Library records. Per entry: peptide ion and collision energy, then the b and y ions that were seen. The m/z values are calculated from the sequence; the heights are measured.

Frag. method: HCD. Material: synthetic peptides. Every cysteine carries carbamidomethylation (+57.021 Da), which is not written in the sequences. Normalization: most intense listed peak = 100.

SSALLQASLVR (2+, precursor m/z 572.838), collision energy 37
- 175.071(8) = b2+
- 175.119(18) = y1+
- 246.108(52) = b3+
- 274.187(6) = y2+
- 359.193(18) = b4+
- 387.271(4) = y3+
- 472.277(3) = b5+
- 474.303(22) = y4+
- 545.341(50) = y5+
- 673.399(95) = y6+
- 786.483(100) = y7+
- 899.567(28) = y8+
- 970.604(13) = y9+

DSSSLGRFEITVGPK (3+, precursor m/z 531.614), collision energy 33
- 147.113(9) = y1+
- 203.066(12) = b2+
- 244.166(23) = y2+
- 301.187(36) = y3+
- 400.255(10) = y4+
- 501.303(12) = y5+
- 552.314(60) = y10++
- 608.856(56) = y11++
- 614.387(8) = y6+
- 652.372(100) = y12++
- 695.888(85) = y13++
- 739.404(10) = y14++
- 743.430(4) = y7+
- 890.498(6) = y8+

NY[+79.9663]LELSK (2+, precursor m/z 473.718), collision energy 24
- 147.113(22) = y1+
- 234.145(56) = y2+
- 347.229(41) = y3+
- 358.080(79) = b2+
- 416.696(2) = y6++
- 471.164(18) = b3+
- 476.271(43) = y4+
- 589.356(100) = y5+
- 600.207(20) = b4+
- 713.291(8) = b5+
- 800.323(2) = b6+
- 832.385(59) = y6+

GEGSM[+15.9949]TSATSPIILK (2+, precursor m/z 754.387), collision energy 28
- 147.113(23) = y1+
- 187.071(16) = b2+
- 244.093(8) = b3+
- 260.197(57) = y2+
- 331.125(12) = b4+
- 373.281(26) = y3+
- 478.160(16) = b5+
- 579.208(6) = b6+
- 583.418(42) = y5+
- 589.328(16) = y11++
- 632.844(6) = y12++
- 661.355(15) = y13++
- 666.240(8) = b7+
- 670.450(38) = y6+
- 725.877(4) = y14++
- 737.277(4) = b8+
- 771.497(74) = y7+
- 842.535(72) = y8+
- 925.357(5) = b10+
- 929.567(100) = y9+
- 1030.614(82) = y10+
- 1135.494(5) = b12+
- 1177.650(11) = y11+
- 1248.578(7) = b13+